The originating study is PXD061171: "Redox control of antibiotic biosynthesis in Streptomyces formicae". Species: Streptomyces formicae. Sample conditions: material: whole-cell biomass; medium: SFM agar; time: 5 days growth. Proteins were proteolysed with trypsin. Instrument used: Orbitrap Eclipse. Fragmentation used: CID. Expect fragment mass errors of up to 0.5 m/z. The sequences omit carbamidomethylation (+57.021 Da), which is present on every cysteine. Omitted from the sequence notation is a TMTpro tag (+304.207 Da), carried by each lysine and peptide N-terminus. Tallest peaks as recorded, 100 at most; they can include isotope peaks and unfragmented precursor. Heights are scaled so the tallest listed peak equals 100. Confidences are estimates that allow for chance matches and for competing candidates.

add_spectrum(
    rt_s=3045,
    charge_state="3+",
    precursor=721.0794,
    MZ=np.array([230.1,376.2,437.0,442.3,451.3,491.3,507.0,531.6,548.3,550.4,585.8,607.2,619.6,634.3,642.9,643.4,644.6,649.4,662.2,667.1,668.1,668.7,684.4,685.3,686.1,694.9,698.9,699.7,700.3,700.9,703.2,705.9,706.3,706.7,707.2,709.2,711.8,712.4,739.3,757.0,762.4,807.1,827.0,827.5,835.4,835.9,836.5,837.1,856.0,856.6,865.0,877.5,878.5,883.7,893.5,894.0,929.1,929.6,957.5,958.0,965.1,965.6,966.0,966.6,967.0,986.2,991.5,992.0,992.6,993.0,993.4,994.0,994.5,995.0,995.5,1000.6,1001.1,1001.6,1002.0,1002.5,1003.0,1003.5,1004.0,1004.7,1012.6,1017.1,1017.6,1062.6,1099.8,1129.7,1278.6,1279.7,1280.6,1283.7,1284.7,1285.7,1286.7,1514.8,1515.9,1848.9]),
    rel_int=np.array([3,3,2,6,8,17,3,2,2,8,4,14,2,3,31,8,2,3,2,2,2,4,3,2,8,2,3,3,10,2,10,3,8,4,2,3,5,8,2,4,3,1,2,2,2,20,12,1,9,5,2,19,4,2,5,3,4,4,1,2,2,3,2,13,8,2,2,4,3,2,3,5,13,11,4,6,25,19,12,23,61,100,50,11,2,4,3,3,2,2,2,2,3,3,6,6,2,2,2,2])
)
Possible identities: {"ADGTLDNASEKK": "99%"}
PTMs: only the fixed ones; Molecular formula: C74[13C]21H160N18[15N]6O31; Bond coverage: 11 of 11; Residues the ladder does not order: none
Explained peaks: 376.2: b1+, 442.3: y2++, 451.3: y1+, 491.3: b2+, 507.0: y3++, 548.3: b3+, 550.4: y4++, 642.9: y6++, 649.4: b4+, 700.3: y7++, 757.0: y8++, 762.4: b5+, 835.9: y10++, 856.0: b11++, 877.5: b6+, 878.5: b6+ iso1, 883.7: y2+, 893.5: y11++, 991.5: b7+, 994.5: y3-H2O+, 1012.6: y3+, 1062.6: b8+, 1099.8: y4+, 1278.6: b10+, 1284.7: y6+, 1285.7: y6+ iso1